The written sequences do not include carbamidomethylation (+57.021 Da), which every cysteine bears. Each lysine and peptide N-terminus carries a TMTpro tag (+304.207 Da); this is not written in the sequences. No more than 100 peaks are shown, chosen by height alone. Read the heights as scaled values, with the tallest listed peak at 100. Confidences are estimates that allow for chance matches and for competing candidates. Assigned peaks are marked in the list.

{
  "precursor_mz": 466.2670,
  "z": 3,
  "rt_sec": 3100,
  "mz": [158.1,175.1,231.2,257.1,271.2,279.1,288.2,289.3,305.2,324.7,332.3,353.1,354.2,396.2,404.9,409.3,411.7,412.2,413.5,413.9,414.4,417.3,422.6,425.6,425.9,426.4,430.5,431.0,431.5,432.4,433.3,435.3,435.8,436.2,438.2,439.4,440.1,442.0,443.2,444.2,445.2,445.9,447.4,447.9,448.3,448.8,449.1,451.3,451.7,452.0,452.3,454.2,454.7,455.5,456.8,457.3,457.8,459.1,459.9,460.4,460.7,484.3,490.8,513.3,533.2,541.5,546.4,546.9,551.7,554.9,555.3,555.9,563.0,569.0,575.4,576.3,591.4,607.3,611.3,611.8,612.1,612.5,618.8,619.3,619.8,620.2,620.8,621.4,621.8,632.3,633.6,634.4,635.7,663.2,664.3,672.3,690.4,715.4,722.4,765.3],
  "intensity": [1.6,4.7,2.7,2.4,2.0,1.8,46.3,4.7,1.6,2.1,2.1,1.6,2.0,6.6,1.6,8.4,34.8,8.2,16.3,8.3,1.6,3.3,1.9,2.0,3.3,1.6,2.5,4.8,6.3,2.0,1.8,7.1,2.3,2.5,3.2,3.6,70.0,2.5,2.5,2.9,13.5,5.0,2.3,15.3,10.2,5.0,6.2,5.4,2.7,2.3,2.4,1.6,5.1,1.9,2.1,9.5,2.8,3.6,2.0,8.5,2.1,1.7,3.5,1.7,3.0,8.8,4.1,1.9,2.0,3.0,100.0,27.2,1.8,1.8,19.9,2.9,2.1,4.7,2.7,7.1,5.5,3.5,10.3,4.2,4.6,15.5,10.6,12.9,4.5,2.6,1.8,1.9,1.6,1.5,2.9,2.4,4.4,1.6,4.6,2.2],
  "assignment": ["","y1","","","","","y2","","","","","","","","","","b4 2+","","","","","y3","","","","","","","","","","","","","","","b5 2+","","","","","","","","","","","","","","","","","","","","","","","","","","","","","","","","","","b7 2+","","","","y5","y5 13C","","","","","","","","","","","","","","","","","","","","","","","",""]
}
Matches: {"RFVDGTEIR": "99%"}
Formula: C55[13C]7H102N16[15N]2O18
Explained intensity: 40%
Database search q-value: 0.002
Protein: Phenylacetate-CoA oxygenase/reductase, PaaK subunit (KY5_4108c, A0A291QC90)
Residues the ladder does not order: R1-D4

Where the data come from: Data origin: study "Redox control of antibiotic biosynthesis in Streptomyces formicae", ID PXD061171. This one is from Streptomyces formicae. The sample: material: whole-cell biomass; medium: SFM agar; time: 5 days growth. The digesting enzyme was trypsin. How were the spectra acquired? On Orbitrap Eclipse, using CID. The fragment scans are low resolution (about ±0.5 m/z).